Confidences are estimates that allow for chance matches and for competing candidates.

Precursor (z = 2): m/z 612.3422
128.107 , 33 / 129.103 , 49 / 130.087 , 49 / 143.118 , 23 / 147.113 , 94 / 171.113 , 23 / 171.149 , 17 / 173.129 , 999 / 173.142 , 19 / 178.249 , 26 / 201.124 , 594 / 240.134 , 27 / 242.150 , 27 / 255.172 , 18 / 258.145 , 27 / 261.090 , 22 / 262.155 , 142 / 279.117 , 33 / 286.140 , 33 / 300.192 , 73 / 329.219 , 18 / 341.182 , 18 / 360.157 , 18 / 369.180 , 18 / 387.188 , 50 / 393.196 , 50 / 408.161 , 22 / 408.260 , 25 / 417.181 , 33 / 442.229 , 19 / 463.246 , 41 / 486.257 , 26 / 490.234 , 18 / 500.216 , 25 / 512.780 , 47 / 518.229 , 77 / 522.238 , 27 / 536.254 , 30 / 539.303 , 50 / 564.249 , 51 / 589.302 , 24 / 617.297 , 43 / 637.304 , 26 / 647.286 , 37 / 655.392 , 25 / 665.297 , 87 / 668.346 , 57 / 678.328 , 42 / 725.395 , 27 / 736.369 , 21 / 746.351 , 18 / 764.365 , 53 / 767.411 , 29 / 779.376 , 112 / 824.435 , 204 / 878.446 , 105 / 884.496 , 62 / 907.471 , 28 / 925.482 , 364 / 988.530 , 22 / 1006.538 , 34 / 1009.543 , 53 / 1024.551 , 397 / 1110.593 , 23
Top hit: ITGGGLIENPPR [uncertain]
Peak identities:
128.107 , 33 = ? / 129.103 , 49 = ? / 130.087 , 49 = ? / 143.118 , 23 = ? / 147.113 , 94 = ? / 171.113 , 23 = ? / 171.149 , 17 = ? / 173.129 , 999 = ? / 173.142 , 19 = ? / 178.249 , 26 = ? / 201.124 , 594 = ? / 240.134 , 27 = ? / 242.150 , 27 = ? / 255.172 , 18 = ? / 258.145 , 27 = ? / 261.090 , 22 = ? / 262.155 , 142 = ? / 279.117 , 33 = ? / 286.140 , 33 = ? / 300.192 , 73 = ? / 329.219 , 18 = ? / 341.182 , 18 = ? / 360.157 , 18 = ? / 369.180 , 18 = ? / 387.188 , 50 = ? / 393.196 , 50 = ? / 408.161 , 22 = ? / 408.260 , 25 = ? / 417.181 , 33 = ? / 442.229 , 19 = ? / 463.246 , 41 = ? / 486.257 , 26 = ? / 490.234 , 18 = ? / 500.216 , 25 = ? / 512.780 , 47 = ? / 518.229 , 77 = ? / 522.238 , 27 = ? / 536.254 , 30 = ? / 539.303 , 50 = ? / 564.249 , 51 = ? / 589.302 , 24 = ? / 617.297 , 43 = ? / 637.304 , 26 = ? / 647.286 , 37 = ? / 655.392 , 25 = ? / 665.297 , 87 = ? / 668.346 , 57 = ? / 678.328 , 42 = ? / 725.395 , 27 = y6 / 736.369 , 21 = ? / 746.351 , 18 = ? / 764.365 , 53 = ? / 767.411 , 29 = ? / 779.376 , 112 = ? / 824.435 , 204 = ? / 878.446 , 105 = ? / 884.496 , 62 = ? / 907.471 , 28 = ? / 925.482 , 364 = ? / 988.530 , 22 = ? / 1006.538 , 34 = ? / 1009.543 , 53 = y10 / 1024.551 , 397 = ? / 1110.593 , 23 = y11

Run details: Organism(s): Moorella thermoacetica ATCC 39073. The sample: strain: ATCC 39073. Protease used: trypsin. MS instrument: Orbitrap Fusion Lumos | fragmentation: HCD.